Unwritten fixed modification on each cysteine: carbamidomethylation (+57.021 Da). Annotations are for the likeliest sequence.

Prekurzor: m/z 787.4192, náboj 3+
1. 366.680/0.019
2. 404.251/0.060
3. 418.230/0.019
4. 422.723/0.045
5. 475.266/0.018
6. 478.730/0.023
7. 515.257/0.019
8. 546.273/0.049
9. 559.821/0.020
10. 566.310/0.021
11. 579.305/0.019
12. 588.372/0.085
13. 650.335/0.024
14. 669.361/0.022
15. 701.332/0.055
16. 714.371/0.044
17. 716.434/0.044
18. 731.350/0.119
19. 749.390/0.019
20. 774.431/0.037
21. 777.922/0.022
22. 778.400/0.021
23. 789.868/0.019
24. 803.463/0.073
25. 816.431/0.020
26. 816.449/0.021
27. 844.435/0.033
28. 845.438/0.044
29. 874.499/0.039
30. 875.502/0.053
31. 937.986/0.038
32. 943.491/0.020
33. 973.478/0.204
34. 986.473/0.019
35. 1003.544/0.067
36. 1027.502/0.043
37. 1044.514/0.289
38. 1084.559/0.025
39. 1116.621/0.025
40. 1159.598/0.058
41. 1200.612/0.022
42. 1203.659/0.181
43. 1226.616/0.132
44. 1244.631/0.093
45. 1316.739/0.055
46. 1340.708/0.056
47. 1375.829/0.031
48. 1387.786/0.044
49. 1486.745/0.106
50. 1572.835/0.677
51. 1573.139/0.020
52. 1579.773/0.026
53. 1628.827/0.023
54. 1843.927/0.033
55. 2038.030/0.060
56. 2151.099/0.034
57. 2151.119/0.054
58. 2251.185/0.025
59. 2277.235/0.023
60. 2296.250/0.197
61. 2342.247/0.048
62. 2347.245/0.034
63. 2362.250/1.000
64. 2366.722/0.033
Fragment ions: y3 404.25; b7 2+ 422.72; b8-NH3 2+ 478.73; b4 546.27; b10 2+ 579.31; y5 588.37; y6 716.43; b6 731.35; y7 803.46; b7 844.44; y8 874.50; b8 973.48; y9 1003.54; b9 1044.51; y10 1116.62; y11 1203.66; b11-H2O 1226.62; b11 1244.63; y12 1316.74; y13 1387.79; b13 1486.75; b17 1843.93
Leading candidate: M[+15.9949]RLEGQLEALSLEASQALKEK
Match confidence: 0.99
Molecular formula: C100H174N28O35S; Calculated mass: 2359.2417 Da; Mass error: -2.5 ppm; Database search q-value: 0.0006; Protein match: Golgin subfamily A member 3 (GOLGA3, Q08378); Protein positions: 415-435; Protein's organism: Homo sapiens; Precursor neutral mass: 2359.236 Da; Residues the ladder does not order: M1-E4, G5-Q6, K19-K21

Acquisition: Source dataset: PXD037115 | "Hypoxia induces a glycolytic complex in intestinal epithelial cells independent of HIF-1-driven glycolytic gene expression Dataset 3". Taxon: Homo sapiens. Sample conditions: strain: Caco-2; material: cells. Protease used: trypsin. Acquisition instrument: Q Exactive. Fragment peaks have been charge-reduced to 1+ wherever their charge could be determined.